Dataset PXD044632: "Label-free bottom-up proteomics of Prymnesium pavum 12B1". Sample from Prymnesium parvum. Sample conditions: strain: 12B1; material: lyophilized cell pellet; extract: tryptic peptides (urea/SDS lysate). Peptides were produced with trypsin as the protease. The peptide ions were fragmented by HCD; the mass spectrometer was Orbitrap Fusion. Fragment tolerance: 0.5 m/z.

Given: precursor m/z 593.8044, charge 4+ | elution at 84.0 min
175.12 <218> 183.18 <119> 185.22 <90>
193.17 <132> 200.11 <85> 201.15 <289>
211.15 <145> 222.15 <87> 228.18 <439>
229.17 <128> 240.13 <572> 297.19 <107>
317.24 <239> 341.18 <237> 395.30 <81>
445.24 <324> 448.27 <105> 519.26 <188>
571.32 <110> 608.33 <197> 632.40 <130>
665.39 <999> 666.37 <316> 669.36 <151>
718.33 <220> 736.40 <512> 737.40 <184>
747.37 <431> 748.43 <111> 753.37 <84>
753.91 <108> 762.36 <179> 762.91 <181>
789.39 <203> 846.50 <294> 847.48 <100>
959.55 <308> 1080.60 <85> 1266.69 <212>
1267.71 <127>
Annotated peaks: y1 at 175.12 | y3 at 317.24 | y4 at 445.24 | y5 at 608.33 | y6 at 665.39 | y7 at 736.40 | y12(2+) at 632.40 | b12(2+) at 669.36 | b14(2+) at 762.36 | y2-18 at 228.18 | y7-18 at 718.33 | b2-18 at 240.13 | b14-18(2+) at 753.37 | y6 M+1 at 666.37 | y7 M+1 at 737.40
Proposed sequence: EKPAKPTLEDLDADLAGYQAAR
Reliability: confident
Close rivals: none
PTMs: none
Elemental formula: C103H166N28O36
Monoisotopic mass: 2371.2020 Da
Precursor error: -5.7 ppm
Share of listed intensity explained: 54%
Cleavages seen: 9 of 21
Taxon: Prymnesium parvum
Neutral mass: 2371.188 Da